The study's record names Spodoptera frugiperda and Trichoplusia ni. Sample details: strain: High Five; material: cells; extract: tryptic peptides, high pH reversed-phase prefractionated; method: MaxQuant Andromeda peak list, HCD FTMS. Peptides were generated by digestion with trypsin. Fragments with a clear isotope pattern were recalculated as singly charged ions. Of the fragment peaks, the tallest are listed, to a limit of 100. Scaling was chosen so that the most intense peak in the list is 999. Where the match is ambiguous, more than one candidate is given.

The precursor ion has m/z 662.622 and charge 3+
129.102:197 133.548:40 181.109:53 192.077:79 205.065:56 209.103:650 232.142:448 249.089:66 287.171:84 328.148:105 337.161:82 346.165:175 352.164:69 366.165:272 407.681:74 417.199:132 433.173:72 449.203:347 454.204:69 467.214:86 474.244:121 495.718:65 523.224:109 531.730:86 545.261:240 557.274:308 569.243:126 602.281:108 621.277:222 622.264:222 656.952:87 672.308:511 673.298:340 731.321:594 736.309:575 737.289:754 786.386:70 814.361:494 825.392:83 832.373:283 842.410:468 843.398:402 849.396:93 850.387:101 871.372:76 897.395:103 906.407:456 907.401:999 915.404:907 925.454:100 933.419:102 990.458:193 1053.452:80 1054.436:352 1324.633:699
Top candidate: AHHAQGETTM(+15.99)GLDM(+15.99)QNGR
Confidence in the match: high
Backbone bonds with an ion: 14 of 17
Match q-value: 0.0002
Order taken from the database: A1-H2, Q15-N16, G17-R18
Matched peaks: 181.11 -> a2; 205.07 -> internal M(+15.99)G; 209.10 -> b2; 232.14 -> y2; 249.09 -> internal TM(+15.99); 328.15 -> b3-H2O; 337.16 -> internal HAQ; 346.17 -> b3; 366.17 -> b7²⁺; 407.68 -> b8-H2O²⁺; 417.20 -> b4; 433.17 -> internal M(+15.99)GLD; 467.21 -> b9²⁺; 474.24 -> y4; 531.73 -> b10-H2O²⁺; 545.26 -> b5; 569.24 -> b11²⁺; 602.28 -> b6; 621.28 -> y5; 656.95 -> precursor-NH3³⁺; 672.31 -> y6-CH4SO; 731.32 -> b7; 736.31 -> y6; 814.36 -> b8-H2O; 832.37 -> b8; 842.41 -> y8-CH4SO; 849.40 -> y7; 906.41 -> y8; 915.40 -> b9-H2O; 933.42 -> b9; 1053.45 -> y9